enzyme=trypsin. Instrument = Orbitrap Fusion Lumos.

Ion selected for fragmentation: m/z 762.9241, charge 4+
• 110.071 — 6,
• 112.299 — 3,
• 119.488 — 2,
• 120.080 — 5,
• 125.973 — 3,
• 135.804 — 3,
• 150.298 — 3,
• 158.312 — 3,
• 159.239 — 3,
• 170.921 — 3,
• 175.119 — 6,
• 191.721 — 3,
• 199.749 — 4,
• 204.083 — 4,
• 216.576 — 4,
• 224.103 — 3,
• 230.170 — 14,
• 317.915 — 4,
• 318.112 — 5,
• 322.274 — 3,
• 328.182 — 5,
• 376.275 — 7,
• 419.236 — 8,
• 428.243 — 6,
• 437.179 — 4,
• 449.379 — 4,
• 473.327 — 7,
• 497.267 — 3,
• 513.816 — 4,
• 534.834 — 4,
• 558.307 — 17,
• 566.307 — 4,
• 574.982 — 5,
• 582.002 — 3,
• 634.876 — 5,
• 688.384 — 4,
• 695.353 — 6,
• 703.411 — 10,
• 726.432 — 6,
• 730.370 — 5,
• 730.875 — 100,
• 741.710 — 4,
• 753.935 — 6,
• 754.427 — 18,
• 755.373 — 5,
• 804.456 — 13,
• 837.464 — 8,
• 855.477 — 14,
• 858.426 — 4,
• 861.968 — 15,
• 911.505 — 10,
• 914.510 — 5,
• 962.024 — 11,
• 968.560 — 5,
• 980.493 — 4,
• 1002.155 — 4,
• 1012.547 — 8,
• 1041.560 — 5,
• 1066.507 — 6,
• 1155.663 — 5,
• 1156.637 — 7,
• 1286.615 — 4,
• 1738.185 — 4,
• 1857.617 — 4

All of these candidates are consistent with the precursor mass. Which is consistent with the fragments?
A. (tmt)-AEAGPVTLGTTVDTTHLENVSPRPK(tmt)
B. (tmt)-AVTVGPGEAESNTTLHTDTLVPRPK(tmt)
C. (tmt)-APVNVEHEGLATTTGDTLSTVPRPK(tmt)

A, i.e. (tmt)-AEAGPVTLGTTVDTTHLENVSPRPK(tmt). How many b and y ions match? 17 for A, 3 for B and 2 for C.

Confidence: 99%
Ions assigned: 754.427 b6, 558.307 b4, 861.968 y13^2, 230.170 tag ion, 855.477 b7, 804.456 y12^2, 962.024 y15^2, 703.411 y10^2, 911.505 y14^2, 1012.547 y16^2, 837.464 b7-18, 473.327 y2, 376.275 y1, 726.432 a6, 110.071 H immonium, 753.935 y11^2, 574.982 y13^3, 968.560 b8, 634.876 y9^2, 1155.663 y8, 513.816 y7^2